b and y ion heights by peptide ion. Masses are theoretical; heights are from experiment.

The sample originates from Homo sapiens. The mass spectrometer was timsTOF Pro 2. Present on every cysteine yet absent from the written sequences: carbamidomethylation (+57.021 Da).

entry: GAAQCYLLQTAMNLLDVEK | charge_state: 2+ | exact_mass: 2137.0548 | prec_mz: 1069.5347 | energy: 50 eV
ProductMz,Abund,Ion
651.256,999,b6
603.335,919,y5
490.251,862,y4
764.340,758,b7
877.424,758,b8
1133.587,758,y10
716.419,749,y6
830.462,644,y7
1261.646,637,y11
488.192,612,b5
1487.814,580,y13
1032.539,572,y9
1005.482,564,b9
1106.530,516,b10
1374.730,411,y12
328.162,379,b4

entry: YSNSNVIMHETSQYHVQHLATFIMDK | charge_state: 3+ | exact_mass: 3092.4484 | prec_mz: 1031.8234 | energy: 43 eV
ProductMz,Abund,Ion
566.221,999,b5
825.417,781,y7
909.413,781,b8
393.180,694,y3
506.264,676,y4
1093.028,664,y18²⁺
665.289,646,b6
896.391,494,b15²⁺
653.333,488,y5
938.502,394,y8
1075.560,364,y9
1046.472,182,b9

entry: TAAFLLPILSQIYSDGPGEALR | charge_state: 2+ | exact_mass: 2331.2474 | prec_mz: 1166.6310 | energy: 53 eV
ProductMz,Abund,Ion
617.366,999,b6
504.282,768,b5
391.198,511,b4
699.378,467,y7
901.437,386,y9
642.357,292,y6
827.503,250,b8
1392.675,211,y13
940.587,207,b9
1064.501,194,y10
244.129,190,b3
288.203,174,y2
814.405,168,y8
1027.619,131,b10
359.240,125,y3
714.419,116,b7
1268.761,96,b12
488.283,90,y4
1618.844,89,y15
545.304,85,y5
1177.585,81,y11
1633.884,68,b15
1155.677,61,b11
1505.759,53,y14
1305.643,34,y12
1431.825,26,b13

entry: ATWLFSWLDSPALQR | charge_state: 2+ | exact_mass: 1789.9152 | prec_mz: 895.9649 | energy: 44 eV
ProductMz,Abund,Ion
359.171,999,b3
786.410,883,y7
1172.606,652,y10
671.383,579,y6
584.352,526,y5
1085.574,242,y9
1319.674,105,y11

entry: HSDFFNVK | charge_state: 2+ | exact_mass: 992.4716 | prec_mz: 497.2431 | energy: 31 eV
ProductMz,Abund,Ion
748.305,999,b6
634.262,719,b5
487.194,556,b4
856.420,327,y7
360.224,283,y3
847.373,204,b7
340.125,194,b3
246.181,161,y2
225.098,135,b2
654.361,119,y5
507.293,108,y4
769.388,101,y6

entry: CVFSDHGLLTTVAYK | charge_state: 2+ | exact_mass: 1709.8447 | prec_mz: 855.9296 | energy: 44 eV
ProductMz,Abund,Ion
581.329,999,y5
310.176,734,y2
381.213,679,y3
609.234,601,b5
803.314,552,b7
916.398,464,b8
1401.683,436,b13
1330.646,397,b12
1130.530,386,b10
746.293,342,b6
1102.625,331,y10
1231.578,320,b11
965.567,315,y9
795.461,298,y7
1451.753,270,y13
1304.684,221,y12
682.377,215,y6

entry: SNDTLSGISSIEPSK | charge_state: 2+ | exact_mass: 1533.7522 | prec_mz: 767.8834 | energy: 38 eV
ProductMz,Abund,Ion
917.494,999,y9
1004.526,653,y10
331.198,636,y3
747.388,465,y7
418.157,403,b4
1117.610,335,y11
1333.685,318,y13
660.356,307,y6
860.472,165,y8
1218.658,119,y12

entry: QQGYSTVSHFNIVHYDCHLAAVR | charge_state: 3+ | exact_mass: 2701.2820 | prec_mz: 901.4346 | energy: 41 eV
ProductMz,Abund,Ion
857.928,999,y14²⁺
670.830,940,y11²⁺
941.462,849,y8
1223.590,842,y21²⁺
621.296,783,y10²⁺
764.357,758,b7
926.457,673,y15²⁺
1453.737,640,y12
1104.526,633,y9
1019.507,614,y17²⁺
1113.547,614,y19²⁺
257.124,594,b2
969.973,581,y16²⁺
1195.079,581,y20²⁺
477.209,548,b4
1241.584,542,y10
529.346,438,y5
826.435,424,y7
666.405,281,y6
1340.653,59,y11

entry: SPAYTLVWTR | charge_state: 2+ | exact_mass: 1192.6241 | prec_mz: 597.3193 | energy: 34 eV
ProductMz,Abund,Ion
775.446,999,y6
674.398,545,y5
462.246,404,y3
561.314,326,y4
1009.547,323,y8
938.509,242,y7

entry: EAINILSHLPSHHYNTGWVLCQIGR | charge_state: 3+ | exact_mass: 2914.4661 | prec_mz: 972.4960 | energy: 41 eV
ProductMz,Abund,Ion
806.915,999,b14²⁺
1303.658,836,y11
962.965,800,y16²⁺
1088.567,460,y9
1088.610,439,b10
654.382,432,b6
428.214,425,b4
878.473,376,b8
1312.701,376,b12
1031.546,298,y8
1244.637,248,y21²⁺
633.314,177,y5